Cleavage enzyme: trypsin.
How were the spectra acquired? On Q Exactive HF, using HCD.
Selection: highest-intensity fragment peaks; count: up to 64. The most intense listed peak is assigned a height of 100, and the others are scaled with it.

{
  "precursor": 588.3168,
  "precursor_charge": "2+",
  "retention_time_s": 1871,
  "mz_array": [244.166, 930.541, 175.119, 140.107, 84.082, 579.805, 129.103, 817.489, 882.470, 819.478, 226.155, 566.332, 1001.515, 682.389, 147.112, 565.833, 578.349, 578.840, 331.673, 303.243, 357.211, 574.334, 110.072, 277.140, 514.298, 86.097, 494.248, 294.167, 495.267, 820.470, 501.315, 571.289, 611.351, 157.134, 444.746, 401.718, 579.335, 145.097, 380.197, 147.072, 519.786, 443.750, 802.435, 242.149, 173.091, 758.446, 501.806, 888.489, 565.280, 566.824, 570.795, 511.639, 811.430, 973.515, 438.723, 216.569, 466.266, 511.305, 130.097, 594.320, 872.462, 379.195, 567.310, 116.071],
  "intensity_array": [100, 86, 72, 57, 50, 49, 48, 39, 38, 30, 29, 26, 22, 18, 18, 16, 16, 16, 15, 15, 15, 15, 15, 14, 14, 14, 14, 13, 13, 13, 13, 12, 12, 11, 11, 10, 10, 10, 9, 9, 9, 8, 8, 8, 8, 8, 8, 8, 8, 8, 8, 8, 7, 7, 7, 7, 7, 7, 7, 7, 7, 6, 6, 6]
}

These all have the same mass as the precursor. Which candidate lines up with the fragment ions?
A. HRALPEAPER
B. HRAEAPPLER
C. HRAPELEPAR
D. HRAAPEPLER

B, i.e. HRAEAPPLER.

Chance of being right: 0.99
Annotation: 86.097 [Imm-L/I], 110.072 [Imm-H], 175.119 [y1], 277.140 [b2-NH3], 294.167 [b2], 331.673 [b6++], 380.197 [b7++], 494.248 [b4], 514.298 [y4], 519.786 [y9++], 565.280 [b5], 579.805 [p-NH3++], 594.320 [y5-NH3], 611.351 [y5], 682.389 [y6], 811.430 [y7], 872.462 [b8], 882.470 [y8], 973.515 [a9], 1001.515 [b9]